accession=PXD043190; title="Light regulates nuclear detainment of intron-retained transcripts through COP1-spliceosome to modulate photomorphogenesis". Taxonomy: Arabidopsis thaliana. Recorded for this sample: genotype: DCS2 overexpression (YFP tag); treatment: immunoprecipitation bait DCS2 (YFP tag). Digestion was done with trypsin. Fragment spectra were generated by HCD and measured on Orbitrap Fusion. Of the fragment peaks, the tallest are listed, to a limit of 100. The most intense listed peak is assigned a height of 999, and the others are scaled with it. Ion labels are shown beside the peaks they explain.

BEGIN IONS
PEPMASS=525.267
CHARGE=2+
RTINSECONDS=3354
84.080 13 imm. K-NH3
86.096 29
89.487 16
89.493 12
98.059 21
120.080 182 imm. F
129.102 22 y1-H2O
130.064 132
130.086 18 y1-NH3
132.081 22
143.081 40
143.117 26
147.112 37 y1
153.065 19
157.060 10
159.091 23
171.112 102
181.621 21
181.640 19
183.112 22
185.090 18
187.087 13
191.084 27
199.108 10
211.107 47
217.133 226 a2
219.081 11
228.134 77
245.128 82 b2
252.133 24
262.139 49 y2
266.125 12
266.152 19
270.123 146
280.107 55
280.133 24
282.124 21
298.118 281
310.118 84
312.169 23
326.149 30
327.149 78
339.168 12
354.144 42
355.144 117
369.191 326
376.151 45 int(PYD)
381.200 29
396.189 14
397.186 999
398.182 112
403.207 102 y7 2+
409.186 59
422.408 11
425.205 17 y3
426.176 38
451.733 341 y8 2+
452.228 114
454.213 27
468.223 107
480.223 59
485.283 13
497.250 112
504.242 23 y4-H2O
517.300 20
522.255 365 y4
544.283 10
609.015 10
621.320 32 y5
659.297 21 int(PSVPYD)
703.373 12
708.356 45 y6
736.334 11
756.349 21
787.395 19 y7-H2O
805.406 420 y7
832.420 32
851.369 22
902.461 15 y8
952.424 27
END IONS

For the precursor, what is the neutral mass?
1048.519 Da [(m/z − 1.00728) × 2].

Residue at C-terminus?
Residue: lysine (K).

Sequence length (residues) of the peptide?
Length: 9 residues.

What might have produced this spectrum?
FPPSVPYDK
Certainty: almost certain, 99%

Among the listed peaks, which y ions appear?
y1, y2, y3, y4, y5, y6, y7 and y8.

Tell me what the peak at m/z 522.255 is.
That peak, m/z 522.255, is y4: the last 4 residues (PYDK), charge 1+.

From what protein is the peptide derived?
Calnexin homolog 1 (CNX1, P29402), residues 170 to 178 (not unique: other genes encoding it, 1).